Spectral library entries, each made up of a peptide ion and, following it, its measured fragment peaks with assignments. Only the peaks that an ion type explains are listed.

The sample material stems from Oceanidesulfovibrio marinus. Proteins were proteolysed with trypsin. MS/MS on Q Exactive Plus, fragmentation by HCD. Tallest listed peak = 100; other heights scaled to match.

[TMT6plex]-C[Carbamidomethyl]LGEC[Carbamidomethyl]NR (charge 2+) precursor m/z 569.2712
112.087(14%)(immonium R-NH3) 157.108(10%)(y1-H2O) 158.092(19%)(y1-NH3) 175.119(100%)(y1) 230.170(51%)(cleaved tag) 272.135(7%)(y2-NH3)
390.201(13%)(b1) 449.192(13%)(y3) 475.290(7%)(a2) 560.299(30%)(b3) 635.254(6%)(y5) 689.347(14%)(b4)
748.338(10%)(y6) 849.381(7%)(b5)
Confidence: confident, 99%